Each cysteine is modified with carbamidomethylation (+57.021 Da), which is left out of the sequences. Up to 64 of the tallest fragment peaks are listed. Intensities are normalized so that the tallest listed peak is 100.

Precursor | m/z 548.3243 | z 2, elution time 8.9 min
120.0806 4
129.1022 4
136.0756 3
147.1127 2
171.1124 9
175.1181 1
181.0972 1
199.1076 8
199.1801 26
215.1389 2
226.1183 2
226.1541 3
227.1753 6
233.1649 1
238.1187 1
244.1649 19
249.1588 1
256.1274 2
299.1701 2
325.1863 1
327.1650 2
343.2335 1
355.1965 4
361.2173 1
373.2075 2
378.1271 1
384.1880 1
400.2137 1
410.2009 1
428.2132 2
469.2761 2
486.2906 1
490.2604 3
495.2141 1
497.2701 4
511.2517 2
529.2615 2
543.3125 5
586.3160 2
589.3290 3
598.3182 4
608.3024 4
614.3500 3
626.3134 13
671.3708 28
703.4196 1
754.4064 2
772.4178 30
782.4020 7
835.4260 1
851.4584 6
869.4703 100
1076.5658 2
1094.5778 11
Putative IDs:
#1 LLPTGAGLEPK, confident
Mods: none; Theoretical neutral mass: 1094.6336 Da; Error: +0.4 ppm; Matched intensity: 77%; Bond coverage: 9 of 10; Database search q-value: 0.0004; Neutral mass: 1094.634 Da
Annotation: 147.1127 -> y1 | 244.1649 -> y2 | 373.2075 -> y3 | 486.2906 -> y4 | 543.3125 -> y5 | 614.3500 -> y6 | 671.3708 -> y7 | 772.4178 -> y8 | 869.4703 -> y9 | 227.1753 -> b2 | 129.1022 -> y1-H2O | 226.1541 -> y2-H2O | 355.1965 -> y3-H2O | 754.4064 -> y8-H2O | 851.4584 -> y9-H2O | 199.1801 -> a2 | 171.1124 -> GL internal | 181.0972 -> PT-H2O internal | 199.1076 -> PT internal | 238.1187 -> PTG-H2O internal | 256.1274 -> PTG internal | 299.1701 -> GAGL internal | 327.1650 -> PTGA internal | 384.1880 -> PTGAG internal | 497.2701 -> PTGAGL internal

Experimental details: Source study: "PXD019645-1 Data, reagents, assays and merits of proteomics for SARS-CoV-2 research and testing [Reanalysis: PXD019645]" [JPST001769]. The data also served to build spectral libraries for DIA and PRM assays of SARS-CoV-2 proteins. Proteolysis was carried out with trypsin. Source instrument: Orbitrap Fusion Lumos.